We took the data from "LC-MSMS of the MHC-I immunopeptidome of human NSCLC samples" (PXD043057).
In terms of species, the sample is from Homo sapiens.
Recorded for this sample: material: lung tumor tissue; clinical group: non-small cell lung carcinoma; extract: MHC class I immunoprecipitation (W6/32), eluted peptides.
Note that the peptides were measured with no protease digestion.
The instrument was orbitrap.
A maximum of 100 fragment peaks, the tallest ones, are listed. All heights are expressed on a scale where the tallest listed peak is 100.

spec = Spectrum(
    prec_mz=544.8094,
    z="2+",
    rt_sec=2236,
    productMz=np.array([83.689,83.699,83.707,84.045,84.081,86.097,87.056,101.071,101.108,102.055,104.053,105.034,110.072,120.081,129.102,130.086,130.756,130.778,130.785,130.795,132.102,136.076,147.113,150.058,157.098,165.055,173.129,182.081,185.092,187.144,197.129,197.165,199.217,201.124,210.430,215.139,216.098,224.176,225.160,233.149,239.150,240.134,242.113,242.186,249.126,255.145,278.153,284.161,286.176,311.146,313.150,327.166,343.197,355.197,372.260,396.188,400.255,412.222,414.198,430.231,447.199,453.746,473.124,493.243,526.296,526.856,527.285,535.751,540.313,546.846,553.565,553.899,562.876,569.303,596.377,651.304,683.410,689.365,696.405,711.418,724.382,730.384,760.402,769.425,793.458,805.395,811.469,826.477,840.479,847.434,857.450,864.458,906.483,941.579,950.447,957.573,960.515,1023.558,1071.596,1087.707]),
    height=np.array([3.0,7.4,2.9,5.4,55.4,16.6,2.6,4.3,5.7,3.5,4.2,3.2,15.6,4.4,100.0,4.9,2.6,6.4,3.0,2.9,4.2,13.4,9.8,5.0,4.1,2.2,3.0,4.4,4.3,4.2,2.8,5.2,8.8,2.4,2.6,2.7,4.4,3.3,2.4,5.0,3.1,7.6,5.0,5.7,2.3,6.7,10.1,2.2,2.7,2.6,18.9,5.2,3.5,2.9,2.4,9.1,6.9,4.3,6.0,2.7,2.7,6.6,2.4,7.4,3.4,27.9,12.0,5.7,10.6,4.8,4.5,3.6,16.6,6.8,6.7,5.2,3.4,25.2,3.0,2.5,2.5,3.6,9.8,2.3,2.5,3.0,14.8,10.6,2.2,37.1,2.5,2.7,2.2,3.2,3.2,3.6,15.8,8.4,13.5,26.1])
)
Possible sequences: {"KLSAPVSQKM": 0.99}
Calculated monoisotopic mass: 1087.6060 Da; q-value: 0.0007; Organism: Homo sapiens; Observed mass: 1087.604 Da; Order not fixed by the main ion series: P5-V6
Annotation:
84.045: imm(Q-NH3)
84.081: imm(K-NH3)
86.097: imm(L/I)
101.071: imm(Q)
101.108: a1
104.053: imm(M)
150.058: y1
224.176: b2-H2O
225.160: b2-NH3
242.186: b2
278.153: y2
284.161: internal PVS
355.197: internal SAPV
372.260: a4
400.255: b4
412.222: internal PVSQ
493.243: y4
540.313: internal PVSQK
596.377: b6
683.410: b7
689.365: y6
760.402: y7
793.458: b8-H2O
811.469: b8
847.434: y8
960.515: y9